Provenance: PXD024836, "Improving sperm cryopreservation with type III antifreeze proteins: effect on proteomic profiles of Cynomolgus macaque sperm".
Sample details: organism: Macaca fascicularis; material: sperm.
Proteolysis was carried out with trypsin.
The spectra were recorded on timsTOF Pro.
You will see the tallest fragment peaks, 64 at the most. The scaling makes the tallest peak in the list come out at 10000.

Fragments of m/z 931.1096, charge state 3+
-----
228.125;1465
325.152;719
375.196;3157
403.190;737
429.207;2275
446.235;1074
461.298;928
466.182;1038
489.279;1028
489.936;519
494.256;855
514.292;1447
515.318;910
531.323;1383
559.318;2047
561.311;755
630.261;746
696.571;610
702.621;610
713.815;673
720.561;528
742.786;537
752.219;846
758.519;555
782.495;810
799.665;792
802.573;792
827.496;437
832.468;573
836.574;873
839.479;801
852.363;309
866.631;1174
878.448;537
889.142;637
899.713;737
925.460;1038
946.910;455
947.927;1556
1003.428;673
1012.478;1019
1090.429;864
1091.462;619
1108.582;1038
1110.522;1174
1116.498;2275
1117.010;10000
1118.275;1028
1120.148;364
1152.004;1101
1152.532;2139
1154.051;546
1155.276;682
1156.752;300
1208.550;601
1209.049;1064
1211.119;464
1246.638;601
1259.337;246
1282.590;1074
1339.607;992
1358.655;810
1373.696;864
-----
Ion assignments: y_10 = 1090.429 | y_18 2+ = 946.910 | y_21 2+ = 1116.498 | y_22 2+ = 1152.004 | y_23 2+ = 1208.550 | b_3 = 375.196 | b_5 = 559.318 | a_5 = 531.323 | y_23 2+ iso1 = 1209.049
Peptide: LNFLAPELPAVAEFSTSETMGHSADR with an M+1 precursor
Probability correct: 35%
Close rivals: something unlisted (confidence 65%)
Observed mass: 2790.307 Da (M+1 peak)